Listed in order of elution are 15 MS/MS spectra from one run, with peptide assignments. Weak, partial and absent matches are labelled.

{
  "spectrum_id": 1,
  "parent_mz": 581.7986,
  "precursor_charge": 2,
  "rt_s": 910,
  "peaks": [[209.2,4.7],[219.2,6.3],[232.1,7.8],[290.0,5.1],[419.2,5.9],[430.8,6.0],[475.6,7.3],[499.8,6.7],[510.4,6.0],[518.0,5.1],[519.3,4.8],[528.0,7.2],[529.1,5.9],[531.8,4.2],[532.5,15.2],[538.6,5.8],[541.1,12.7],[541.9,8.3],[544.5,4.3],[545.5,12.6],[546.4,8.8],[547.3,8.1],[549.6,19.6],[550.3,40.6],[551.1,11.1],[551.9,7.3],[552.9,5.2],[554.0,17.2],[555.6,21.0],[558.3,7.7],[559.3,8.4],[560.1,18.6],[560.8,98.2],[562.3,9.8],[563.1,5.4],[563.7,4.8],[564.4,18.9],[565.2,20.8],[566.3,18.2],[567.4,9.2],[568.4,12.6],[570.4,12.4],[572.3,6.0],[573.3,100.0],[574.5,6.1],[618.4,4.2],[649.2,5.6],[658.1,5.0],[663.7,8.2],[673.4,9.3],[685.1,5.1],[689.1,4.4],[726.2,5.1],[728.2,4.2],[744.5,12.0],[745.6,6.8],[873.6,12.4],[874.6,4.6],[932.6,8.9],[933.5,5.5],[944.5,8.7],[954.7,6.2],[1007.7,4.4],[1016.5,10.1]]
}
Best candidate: M[+15.9949]AAEAQK[+43.0058]QVK [85%]
Mods: oxidation on M1 and carbamylation on K7; Molecular formula: C47H83N15O17S; Explained intensity: 13%; Bonds covered: 6 of 9; Order taken from the database: M1-A2, K7-V9
Identified fragments: y4 = 545.5, y5 = 673.4, y6 = 744.5, y7 = 873.6, y8 = 944.5, b2 = 219.2, b3 = 290.0, b4 = 419.2, b6 = 618.4, b9 = 1016.5, y6 isotope = 745.6, y7 isotope = 874.6

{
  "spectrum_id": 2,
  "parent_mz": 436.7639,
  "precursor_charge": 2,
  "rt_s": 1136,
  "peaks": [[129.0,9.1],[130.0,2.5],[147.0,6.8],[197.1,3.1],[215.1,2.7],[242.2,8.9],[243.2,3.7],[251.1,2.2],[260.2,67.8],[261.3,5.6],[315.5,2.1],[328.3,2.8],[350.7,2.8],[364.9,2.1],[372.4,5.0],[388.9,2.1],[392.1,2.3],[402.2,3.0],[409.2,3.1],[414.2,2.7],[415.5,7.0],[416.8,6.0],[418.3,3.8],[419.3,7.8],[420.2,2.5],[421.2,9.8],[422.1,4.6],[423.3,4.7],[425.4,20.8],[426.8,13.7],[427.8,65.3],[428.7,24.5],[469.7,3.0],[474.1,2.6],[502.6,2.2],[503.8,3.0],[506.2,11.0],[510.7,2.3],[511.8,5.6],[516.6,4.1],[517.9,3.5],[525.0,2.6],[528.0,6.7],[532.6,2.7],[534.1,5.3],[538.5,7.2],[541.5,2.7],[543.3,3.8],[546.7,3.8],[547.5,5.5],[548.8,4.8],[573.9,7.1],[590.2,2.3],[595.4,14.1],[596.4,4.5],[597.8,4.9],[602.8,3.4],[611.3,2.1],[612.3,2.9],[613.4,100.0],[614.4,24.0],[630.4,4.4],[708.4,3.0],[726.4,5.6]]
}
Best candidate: KNQIEIK [75%]
Identified fragments: y1 = 147.0, y2 = 260.2, y5 = 630.4, b5 = 613.4, y1-H2O = 129.0, y2-H2O = 242.2, b5-H2O = 595.4, b6-H2O = 708.4, a2 = 215.1, precursor-H2O^2 = 427.8, b5 isotope = 614.4

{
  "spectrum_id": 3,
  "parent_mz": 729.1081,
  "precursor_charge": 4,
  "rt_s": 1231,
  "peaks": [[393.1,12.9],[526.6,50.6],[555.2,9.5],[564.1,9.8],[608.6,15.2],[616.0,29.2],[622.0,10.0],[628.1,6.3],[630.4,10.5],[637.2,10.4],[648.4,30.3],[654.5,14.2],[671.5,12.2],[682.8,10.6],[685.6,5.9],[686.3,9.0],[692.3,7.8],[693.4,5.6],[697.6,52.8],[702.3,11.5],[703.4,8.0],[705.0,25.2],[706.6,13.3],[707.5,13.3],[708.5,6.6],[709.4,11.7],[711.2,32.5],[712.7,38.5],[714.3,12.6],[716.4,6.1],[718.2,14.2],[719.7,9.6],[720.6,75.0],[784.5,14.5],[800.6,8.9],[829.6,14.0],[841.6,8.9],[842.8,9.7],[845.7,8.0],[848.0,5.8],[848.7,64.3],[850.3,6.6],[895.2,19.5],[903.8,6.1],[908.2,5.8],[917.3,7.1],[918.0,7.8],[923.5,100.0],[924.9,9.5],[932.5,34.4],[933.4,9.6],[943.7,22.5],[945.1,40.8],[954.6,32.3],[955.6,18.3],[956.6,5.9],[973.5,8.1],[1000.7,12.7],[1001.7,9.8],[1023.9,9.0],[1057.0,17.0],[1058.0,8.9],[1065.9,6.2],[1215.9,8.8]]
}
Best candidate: EGGKGPRGETGPAGRP[+15.9949]GEVGPP[+15.9949]GP[+15.9949]P[+15.9949]GPAGEK [20%]; alternatively EGGKGPRGETGPAGRPGEVGP[+15.9949]P[+15.9949]GP[+15.9949]P[+15.9949]GPAGEK [5%]
Localization is not certain.
Identified fragments for the leading candidate: y7 = 671.5, y8 = 784.5, y8^2 = 393.1, y9 = 841.6, y10 = 954.6, y15^2 = 697.6, y20^3 = 630.4, y22^2 = 1023.9, b19^2 = 903.8, b20^2 = 932.5, b20^3 = 622.0, b23^2 = 1065.9, y17^3 or y12^2 = 555.2, y10 isotope = 955.6

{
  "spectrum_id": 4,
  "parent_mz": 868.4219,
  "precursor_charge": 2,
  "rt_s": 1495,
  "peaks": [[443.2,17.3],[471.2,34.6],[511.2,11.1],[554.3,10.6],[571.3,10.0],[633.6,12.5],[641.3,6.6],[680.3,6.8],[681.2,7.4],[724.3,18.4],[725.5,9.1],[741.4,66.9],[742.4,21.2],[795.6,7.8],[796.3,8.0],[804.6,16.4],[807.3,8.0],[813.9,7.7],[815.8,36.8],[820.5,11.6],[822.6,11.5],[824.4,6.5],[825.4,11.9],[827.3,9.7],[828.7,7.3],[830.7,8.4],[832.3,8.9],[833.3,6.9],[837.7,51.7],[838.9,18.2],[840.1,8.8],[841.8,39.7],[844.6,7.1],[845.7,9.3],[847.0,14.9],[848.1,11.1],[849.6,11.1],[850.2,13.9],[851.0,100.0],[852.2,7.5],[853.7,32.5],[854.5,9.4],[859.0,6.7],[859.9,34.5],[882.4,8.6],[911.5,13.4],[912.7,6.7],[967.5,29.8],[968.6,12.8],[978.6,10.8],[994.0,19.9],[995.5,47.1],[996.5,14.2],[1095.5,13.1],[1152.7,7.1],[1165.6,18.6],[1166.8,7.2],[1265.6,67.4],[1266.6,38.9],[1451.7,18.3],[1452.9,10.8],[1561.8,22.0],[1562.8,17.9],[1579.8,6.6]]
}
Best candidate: GARGEP[+15.9949]GPSGLP[+15.9949]GPP[+15.9949]GER [70%]; alternatively GARGEP[+15.9949]GPSGLP[+15.9949]GP[+15.9949]PGER [5%]
Localization is not certain.
Identified fragments for the leading candidate: y5 = 571.3, y7 = 741.4, y8 = 854.5, y9 = 911.5, y11 = 1095.5, y12 = 1152.7, y13 = 1265.6, y13^2 = 633.6, y15 = 1451.7, y16^2 = 804.6, y17^2 = 840.1, b5 = 471.2, b7 = 641.3, b9 = 825.4, b10 = 882.4, b11 = 995.5, b13 = 1165.6, b17 = 1561.8, y5-NH3 = 554.3, y7-NH3 = 724.3, y16-H2O^2 = 795.6, b9-H2O = 807.3, b11-NH3 = 978.6, a5 = 443.2, a11 = 967.5, precursor-H2O^2 = 859.9, y7-NH3 isotope = 725.5, y7 isotope = 742.4, b11 isotope = 996.5, y13 isotope = 1266.6, y15 isotope = 1452.9, b17 isotope = 1562.8

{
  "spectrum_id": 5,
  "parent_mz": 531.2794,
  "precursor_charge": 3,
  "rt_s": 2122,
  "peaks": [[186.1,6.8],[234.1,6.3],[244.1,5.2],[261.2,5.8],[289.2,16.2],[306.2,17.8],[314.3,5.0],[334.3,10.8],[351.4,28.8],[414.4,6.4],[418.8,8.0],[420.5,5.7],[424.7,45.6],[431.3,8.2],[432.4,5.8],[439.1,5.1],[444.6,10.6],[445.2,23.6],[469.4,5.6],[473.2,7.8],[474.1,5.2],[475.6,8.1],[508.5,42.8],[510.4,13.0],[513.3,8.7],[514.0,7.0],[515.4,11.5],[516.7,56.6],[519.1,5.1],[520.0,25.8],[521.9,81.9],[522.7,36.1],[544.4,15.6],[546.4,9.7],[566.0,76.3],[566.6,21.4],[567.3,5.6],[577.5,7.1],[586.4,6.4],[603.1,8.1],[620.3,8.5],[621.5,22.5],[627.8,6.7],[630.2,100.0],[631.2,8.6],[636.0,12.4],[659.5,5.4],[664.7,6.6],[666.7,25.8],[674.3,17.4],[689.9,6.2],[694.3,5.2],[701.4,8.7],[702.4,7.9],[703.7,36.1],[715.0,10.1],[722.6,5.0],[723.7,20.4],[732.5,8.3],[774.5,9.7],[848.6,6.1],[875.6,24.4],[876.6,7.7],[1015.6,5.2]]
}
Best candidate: WFKN[+0.9840]GQEIRPSTK [90%]
Mods: deamidation on N4; Molecular formula: C72H110N20O21; Explained intensity: 38%; Bonds covered: 6 of 12; Order taken from the database: G5-E7, I8-T12
Identified fragments: y6 = 701.4, y6^2 = 351.4, y9 = 1015.6, y9^2 = 508.5, y10^2 = 566.0, y11^2 = 630.2, y12^2 = 703.7, b2 = 334.3, b4 = 577.5, b4^2 = 289.2, b12^2 = 723.7, b3-NH3 = 445.2, b10-H2O^2 = 620.3, a2 = 306.2

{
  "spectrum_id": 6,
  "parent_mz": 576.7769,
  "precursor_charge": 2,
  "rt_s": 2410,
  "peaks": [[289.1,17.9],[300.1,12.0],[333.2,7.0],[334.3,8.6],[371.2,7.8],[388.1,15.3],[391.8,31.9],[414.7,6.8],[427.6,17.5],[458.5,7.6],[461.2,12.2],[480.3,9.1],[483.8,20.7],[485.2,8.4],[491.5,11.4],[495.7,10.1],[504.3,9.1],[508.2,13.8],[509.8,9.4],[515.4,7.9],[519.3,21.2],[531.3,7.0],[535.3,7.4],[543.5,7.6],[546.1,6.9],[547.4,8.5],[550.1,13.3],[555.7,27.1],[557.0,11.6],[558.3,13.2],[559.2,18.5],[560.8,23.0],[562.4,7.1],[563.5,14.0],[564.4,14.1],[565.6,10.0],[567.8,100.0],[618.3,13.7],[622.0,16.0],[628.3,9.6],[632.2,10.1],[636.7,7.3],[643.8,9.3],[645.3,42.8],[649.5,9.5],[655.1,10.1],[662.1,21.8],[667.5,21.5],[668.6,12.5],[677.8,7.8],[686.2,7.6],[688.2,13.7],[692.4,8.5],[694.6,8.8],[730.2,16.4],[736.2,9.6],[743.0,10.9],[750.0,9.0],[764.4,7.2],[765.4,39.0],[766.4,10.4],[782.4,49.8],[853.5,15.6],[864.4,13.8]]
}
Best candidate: [+43.0058]-MNVFNTEVR [80%]
Identified fragments: y4 = 504.3, y5 = 618.3, y6 = 765.4, y7 = 864.4, b2 = 289.1, b3 = 388.1, b4 = 535.3, b3-NH3 = 371.2, precursor-H2O^2 = 567.8, y6 isotope = 766.4

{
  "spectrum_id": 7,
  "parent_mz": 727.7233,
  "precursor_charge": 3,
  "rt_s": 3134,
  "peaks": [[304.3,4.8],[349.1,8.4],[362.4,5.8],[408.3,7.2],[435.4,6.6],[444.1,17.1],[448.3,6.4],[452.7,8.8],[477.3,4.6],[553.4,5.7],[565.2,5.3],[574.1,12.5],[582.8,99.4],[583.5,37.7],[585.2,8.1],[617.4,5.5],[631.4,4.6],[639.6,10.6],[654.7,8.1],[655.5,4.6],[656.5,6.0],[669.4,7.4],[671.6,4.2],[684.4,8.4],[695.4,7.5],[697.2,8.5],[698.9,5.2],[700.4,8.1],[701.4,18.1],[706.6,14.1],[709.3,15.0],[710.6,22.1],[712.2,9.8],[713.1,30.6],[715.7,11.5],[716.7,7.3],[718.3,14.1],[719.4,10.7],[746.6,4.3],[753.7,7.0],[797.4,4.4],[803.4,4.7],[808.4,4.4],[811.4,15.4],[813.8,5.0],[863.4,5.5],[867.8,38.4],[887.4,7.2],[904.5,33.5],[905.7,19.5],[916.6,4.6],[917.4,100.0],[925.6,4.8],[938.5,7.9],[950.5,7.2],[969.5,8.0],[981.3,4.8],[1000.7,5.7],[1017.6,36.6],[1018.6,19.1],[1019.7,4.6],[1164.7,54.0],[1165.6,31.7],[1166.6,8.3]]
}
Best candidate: [+57.0215]-YKVLNASAIPEGQYIDSKK [50%]; alternatively YK[+57.0215]VLNASAIPEGQYIDSKK [35%]
Localization is not certain.
Identified fragments for the leading candidate: y3 = 362.4, y4 = 477.3, y8 = 938.5, y10 = 1164.7, y10^2 = 582.8, y11^2 = 639.6, y13^2 = 718.3, y15^2 = 811.4, y16^2 = 867.8, y17^2 = 917.4, y18^2 = 981.3, y18^3 = 654.7, b2 = 349.1, b3 = 448.3, b6 = 746.6, b8 = 904.5, b8^2 = 452.7, b9 = 1017.6, y7-H2O = 863.4, b8-NH3 = 887.4, b9 isotope = 1018.6, y10 isotope = 1165.6

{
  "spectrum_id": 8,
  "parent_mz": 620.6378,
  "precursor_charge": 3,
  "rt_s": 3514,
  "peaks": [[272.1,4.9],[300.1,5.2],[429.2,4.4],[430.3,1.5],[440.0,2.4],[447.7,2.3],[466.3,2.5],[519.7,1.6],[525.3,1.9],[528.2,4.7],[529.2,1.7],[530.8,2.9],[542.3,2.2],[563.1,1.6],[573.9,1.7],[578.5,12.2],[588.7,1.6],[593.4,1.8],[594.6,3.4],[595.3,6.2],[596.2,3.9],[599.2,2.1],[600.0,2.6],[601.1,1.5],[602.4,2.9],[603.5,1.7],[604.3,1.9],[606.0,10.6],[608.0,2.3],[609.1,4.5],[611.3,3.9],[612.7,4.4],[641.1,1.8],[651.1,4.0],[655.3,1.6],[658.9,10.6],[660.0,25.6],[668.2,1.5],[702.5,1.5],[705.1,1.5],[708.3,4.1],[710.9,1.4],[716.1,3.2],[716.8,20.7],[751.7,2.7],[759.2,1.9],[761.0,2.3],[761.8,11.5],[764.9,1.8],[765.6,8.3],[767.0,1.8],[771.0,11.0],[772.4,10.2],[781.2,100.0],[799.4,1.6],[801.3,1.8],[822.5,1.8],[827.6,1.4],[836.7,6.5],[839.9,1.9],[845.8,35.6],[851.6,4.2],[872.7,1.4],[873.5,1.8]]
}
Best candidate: [+57.0215]-IEELEEEIEAERASR [60%]; alternatively IE[+57.0215]ELEEEIEAERASR [10%]
Localization is not certain.
Identified fragments for the leading candidate: y8^2 = 466.3, y9^2 = 530.8, y10^2 = 595.3, y11^2 = 660.0, y12^2 = 716.8, y13^2 = 781.2, y14^2 = 845.8, b2 = 300.1, b3 = 429.2, b4 = 542.3, b3 isotope = 430.3

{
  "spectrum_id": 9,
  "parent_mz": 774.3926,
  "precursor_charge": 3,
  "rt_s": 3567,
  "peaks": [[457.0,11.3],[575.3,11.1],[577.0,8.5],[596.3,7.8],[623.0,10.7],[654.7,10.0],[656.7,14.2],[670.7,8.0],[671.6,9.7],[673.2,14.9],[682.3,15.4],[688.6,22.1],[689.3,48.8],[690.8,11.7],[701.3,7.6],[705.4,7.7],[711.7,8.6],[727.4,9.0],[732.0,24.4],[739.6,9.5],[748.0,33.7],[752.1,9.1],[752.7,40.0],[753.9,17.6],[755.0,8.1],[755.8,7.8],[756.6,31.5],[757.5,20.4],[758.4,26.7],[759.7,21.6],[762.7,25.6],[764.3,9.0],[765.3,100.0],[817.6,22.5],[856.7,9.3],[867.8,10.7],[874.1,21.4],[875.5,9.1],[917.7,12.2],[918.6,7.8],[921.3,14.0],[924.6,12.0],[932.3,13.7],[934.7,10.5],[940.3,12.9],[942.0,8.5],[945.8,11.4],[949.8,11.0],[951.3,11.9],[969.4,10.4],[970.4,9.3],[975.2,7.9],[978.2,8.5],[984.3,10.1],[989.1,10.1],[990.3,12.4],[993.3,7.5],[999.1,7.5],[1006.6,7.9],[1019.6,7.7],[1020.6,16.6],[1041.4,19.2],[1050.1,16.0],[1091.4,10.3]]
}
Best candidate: [+57.0215]-VAGHPDVVINNAAGNFISPSER [25%]; alternatively VAGH[+57.0215]PDVVINNAAGNFISPSER [10%]; alternatively VAGHPD[+57.0215]VVINNAAGNFISPSER [5%]
Localization is not certain.
Identified fragments for the leading candidate: y5 = 575.3, y9 = 1006.6, y13^2 = 689.3, b16^2 = 817.6, b17^2 = 874.1, b18^2 = 917.7, a7 = 705.4, b12^2 or y12-H2O^2 = 623.0

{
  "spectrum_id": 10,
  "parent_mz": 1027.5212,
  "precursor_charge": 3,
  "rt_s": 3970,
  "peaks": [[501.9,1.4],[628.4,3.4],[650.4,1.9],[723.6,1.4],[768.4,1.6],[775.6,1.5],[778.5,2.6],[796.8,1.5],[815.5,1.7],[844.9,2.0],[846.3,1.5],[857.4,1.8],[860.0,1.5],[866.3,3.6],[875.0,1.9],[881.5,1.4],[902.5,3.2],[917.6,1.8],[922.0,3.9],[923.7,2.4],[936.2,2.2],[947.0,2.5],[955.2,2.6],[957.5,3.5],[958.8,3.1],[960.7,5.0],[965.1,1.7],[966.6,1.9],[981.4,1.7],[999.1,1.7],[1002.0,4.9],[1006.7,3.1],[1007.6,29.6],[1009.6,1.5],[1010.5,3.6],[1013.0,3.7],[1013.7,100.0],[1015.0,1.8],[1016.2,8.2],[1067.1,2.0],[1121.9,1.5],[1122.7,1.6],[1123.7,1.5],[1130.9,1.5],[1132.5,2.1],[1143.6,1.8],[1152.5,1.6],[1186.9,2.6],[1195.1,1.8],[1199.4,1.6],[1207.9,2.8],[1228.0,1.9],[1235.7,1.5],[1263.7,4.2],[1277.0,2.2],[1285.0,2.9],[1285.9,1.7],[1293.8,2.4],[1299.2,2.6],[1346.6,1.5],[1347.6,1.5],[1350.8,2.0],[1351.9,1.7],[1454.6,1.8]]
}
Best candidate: ALQEAHQQTLDDLQAEEDKVNTLTK[+43.0058]AK [20%]; alternatively ALQEAHQQTLDDLQAEEDK[+43.0058]VNTLTKAK [10%]
Localization is not certain.
Identified fragments for the leading candidate: b7 = 778.5, b9 = 1007.6, b12 = 1350.8, b12 isotope = 1351.9

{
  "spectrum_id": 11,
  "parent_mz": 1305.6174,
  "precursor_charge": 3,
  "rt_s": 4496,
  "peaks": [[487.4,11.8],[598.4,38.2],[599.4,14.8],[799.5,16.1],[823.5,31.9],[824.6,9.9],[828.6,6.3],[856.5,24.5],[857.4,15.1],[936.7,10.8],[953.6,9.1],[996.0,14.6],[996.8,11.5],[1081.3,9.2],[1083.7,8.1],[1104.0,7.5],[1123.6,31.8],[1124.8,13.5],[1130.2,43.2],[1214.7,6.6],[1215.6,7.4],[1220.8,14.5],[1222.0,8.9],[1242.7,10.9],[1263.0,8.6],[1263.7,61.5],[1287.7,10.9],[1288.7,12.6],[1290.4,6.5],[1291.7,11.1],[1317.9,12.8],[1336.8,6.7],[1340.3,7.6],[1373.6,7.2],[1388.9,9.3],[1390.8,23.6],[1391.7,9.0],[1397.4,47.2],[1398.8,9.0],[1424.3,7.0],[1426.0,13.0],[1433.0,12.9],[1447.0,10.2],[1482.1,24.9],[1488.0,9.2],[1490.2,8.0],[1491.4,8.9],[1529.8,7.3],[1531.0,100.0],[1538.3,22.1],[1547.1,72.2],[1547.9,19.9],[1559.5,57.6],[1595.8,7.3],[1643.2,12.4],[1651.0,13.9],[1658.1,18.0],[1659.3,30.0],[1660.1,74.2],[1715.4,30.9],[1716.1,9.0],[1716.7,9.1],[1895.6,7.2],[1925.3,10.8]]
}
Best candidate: GRTGDSGPAGPP[+15.9949]GPP[+15.9949]GPP[+15.9949]GPP[+15.9949]GPPSGGYDFSFLPQPPQEK [65%]; alternatively GRTGDSGPAGPP[+15.9949]GP[+15.9949]PGPP[+15.9949]GPP[+15.9949]GPPSGGYDFSFLPQPPQEK [5%]
Localization is not certain.
Identified fragments for the leading candidate: y5 = 598.4, y7 = 823.5, y8 = 936.7, y9 = 1083.7, y11 = 1317.9, y18^2 = 996.0, y20^2 = 1081.3, y23^2 = 1214.7, y25^2 = 1291.7, y29^2 = 1482.1, y33^2 = 1643.2, b5 = 487.4, b9 = 799.5, b10 = 856.5, b11 = 953.6, b13 = 1123.6, b16 = 1390.8, b25^2 = 1104.0, b32^2 = 1490.2, b33^2 = 1547.1, b35^2 = 1659.3, a10 = 828.6, y5 isotope = 599.4, y7 isotope = 824.6, b10 isotope = 857.4, b13 isotope = 1124.8, b16 isotope = 1391.7

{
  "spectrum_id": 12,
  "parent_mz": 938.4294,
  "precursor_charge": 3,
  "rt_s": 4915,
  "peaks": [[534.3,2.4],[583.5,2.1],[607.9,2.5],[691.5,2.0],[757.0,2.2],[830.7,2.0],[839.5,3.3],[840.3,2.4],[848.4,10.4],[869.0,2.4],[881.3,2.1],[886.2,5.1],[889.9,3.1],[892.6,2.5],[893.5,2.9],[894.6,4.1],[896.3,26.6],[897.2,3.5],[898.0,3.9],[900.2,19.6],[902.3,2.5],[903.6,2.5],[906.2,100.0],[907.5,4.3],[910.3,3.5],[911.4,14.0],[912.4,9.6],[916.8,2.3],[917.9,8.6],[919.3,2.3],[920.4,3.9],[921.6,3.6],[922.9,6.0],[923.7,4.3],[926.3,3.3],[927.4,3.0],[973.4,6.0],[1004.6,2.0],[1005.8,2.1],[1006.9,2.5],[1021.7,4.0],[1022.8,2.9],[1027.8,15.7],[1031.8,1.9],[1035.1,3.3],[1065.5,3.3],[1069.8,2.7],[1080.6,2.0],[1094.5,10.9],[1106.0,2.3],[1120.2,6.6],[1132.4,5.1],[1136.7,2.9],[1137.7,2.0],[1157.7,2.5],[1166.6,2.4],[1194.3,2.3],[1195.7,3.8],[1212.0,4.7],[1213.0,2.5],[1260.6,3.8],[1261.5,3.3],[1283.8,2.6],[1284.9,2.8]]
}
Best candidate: RRAGAEGSS[+79.9663]NVFSMFDQTQIQEFK [45%]; alternatively RRAGAEGS[+79.9663]SNVFSMFDQTQIQEFK [40%]
Localization is not certain.
Identified fragments for the leading candidate: y7 = 893.5, y8 = 1021.7, y10 = 1283.8, b12-H3PO4^2 = 607.9, b16-H3PO4^2 = 848.4, precursor-H3PO4^3 = 906.2, y8 isotope = 1022.8

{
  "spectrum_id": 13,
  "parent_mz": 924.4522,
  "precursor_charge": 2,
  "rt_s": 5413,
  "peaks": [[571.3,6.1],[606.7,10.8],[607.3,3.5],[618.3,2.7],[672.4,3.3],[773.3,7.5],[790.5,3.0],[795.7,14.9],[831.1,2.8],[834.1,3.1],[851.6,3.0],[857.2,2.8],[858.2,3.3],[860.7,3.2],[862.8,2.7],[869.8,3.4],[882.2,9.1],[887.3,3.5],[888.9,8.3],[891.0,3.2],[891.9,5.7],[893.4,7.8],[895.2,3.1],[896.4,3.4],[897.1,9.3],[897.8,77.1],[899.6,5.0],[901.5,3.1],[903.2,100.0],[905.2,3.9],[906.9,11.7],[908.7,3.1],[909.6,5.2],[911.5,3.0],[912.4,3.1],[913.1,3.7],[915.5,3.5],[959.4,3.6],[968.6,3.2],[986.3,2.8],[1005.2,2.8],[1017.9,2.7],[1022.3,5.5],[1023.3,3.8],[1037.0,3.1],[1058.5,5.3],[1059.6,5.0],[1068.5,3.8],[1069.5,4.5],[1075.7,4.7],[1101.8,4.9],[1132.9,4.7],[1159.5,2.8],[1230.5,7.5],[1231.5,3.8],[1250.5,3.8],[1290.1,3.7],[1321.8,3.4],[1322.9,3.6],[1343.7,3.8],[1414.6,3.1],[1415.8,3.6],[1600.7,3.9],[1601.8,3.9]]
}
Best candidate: C[+39.9949]DVSRGDWVTALASVTK [75%]
Identified fragments: y6 = 618.3, y8 = 790.5, y10 = 1075.7, y15^2 = 795.7, b7 = 773.3, b8 = 959.4, b10 = 1159.5, b11 = 1230.5, b12 = 1343.7, b13 = 1414.6, b15 = 1600.7, b11-H2O^2 = 606.7, precursor-H2O^2 = 915.5, b11 isotope = 1231.5, b15 isotope = 1601.8

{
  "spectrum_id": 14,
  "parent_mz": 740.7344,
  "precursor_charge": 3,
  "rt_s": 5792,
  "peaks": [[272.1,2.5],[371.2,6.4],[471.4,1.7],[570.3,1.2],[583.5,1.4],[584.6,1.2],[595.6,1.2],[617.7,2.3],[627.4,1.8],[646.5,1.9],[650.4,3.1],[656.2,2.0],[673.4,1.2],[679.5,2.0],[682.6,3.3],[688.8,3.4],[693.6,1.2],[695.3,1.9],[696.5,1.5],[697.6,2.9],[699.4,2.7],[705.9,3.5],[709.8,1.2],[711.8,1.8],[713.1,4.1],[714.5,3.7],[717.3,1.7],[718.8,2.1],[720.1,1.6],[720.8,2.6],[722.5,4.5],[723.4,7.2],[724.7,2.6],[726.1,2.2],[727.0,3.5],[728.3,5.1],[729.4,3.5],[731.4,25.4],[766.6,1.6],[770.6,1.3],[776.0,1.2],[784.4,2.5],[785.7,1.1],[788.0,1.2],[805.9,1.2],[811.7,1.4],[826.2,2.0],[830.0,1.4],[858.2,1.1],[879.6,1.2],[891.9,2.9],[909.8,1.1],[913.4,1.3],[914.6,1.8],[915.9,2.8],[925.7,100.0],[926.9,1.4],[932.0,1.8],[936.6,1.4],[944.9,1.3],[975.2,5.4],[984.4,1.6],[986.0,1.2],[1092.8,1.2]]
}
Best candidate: none found

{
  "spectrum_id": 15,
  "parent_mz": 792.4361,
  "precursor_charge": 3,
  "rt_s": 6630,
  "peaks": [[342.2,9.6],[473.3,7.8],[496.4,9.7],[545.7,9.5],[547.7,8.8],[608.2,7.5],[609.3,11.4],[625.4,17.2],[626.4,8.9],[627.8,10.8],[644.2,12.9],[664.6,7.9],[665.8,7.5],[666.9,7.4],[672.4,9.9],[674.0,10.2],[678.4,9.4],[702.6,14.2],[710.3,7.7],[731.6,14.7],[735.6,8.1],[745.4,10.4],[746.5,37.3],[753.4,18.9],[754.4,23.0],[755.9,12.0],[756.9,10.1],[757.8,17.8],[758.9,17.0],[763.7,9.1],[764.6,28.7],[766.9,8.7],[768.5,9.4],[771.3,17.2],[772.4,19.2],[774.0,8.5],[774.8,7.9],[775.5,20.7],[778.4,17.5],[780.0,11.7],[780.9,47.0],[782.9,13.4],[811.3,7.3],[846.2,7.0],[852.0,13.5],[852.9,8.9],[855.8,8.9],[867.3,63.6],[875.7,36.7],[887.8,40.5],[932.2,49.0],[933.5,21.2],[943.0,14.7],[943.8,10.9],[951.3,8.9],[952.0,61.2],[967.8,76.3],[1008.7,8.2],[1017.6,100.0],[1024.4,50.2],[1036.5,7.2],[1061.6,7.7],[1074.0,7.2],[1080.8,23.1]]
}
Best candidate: QSILAIQNE[+57.0215]VEKVIQSYSIR [40%]; alternatively QSILAIQNEVEK[+57.0215]VIQSYSIR [20%]; alternatively QSILAIQNEVE[+57.0215]KVIQSYSIR [15%]
Localization is not certain.
Identified fragments for the leading candidate: y5 = 625.4, y6 = 753.4, y13^2 = 811.3, y14^2 = 875.7, y15^2 = 932.2, y16^2 = 967.8, y17^2 = 1024.4, y18^2 = 1080.8, b5-NH3 = 496.4, b6-NH3 = 609.3, b9-H2O = 1036.5, b13-H2O^2 = 746.5, b7 or y12^2 = 754.4

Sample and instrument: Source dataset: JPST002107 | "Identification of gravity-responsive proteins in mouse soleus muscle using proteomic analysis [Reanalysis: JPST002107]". The specimen is from Mus musculus. Recorded for this sample: strain: C57BL/6J; material: soleus muscle; treatment: hindlimb unloading. The protease here was trypsin. Instrument for these spectra: LTQ Orbitrap Elite. Fragment m/z values are accurate only to about 0.5.